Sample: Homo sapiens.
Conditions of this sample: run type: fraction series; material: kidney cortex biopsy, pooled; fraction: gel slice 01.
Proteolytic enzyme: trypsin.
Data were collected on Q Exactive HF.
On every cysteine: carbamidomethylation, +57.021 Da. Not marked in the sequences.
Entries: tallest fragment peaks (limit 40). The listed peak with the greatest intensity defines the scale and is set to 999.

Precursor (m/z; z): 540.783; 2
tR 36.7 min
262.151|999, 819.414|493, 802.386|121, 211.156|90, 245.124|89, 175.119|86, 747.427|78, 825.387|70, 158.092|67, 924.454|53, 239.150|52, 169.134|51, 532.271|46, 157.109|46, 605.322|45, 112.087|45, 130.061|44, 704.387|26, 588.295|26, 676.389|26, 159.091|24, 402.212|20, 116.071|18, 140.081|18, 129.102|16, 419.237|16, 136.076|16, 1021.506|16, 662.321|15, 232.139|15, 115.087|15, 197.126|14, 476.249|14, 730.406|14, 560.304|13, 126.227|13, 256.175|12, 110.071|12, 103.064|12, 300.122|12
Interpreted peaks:
y1: 175.119
y2: 262.151
y4: 476.249
y5: 662.321
y6: 825.387
y7: 924.454
b2: 256.175
b3: 419.237
b4: 605.322
b5: 704.387
b6: 819.414
y1-H2O: 157.109
y1-NH3: 158.092
y2-NH3: 245.124
b2-NH3: 239.150
b3-NH3: 402.212
b4-NH3: 588.295
b6-NH3: 802.386
a5: 676.389
p-NH3++: 532.271
imm. R-NH3: 112.087
imm. Y: 136.076
imm. W: 159.091
Match: RVYWVDSR 0.99
Modifications: none; Chemical formula: C49H73N15O13; Calculated monoisotopic mass: 1079.5512 Da; Share of listed intensity explained: 84%; Bonds covered: 7 of 7; Taxon: Homo sapiens; Observed mass: 1079.551 Da